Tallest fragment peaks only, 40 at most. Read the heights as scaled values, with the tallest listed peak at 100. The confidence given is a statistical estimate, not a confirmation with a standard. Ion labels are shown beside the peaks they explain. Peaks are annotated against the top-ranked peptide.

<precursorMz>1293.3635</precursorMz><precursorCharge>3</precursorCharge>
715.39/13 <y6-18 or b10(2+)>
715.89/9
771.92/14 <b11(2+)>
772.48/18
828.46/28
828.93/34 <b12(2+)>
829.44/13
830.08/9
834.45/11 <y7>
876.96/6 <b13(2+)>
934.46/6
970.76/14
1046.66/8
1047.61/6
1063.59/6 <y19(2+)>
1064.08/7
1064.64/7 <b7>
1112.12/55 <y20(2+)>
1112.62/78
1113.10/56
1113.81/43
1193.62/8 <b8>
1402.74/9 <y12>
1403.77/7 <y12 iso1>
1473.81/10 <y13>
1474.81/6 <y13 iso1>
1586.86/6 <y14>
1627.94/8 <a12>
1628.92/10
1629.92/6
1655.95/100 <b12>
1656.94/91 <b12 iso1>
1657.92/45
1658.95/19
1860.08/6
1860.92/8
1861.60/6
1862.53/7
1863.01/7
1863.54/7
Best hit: (tmtpro)-SGNTFRPEVHLLPPPSEELALNELVTLTC(cam)LAR
Conf.: 0.90
Calculated mass: 3877.0732 Da; Mass error: -1.2 ppm; Explained intensity: 48%; Order taken from the database: S1-P7, V9-L11, P14-E18, L21-V25, T26-R32

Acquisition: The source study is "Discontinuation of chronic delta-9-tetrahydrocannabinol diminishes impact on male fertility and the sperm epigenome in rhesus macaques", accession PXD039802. Species: Macaca mulatta. Recorded for this sample: run type: fraction series; material: seminal fluid; mixed conditions: pre-THC, moderate THC, heavy THC and post-discontinuation samples plus pooled reference. The peptides result from digestion with trypsin. Analysis was carried out on Orbitrap Fusion. The fragment scans are low resolution (about ±0.5 m/z).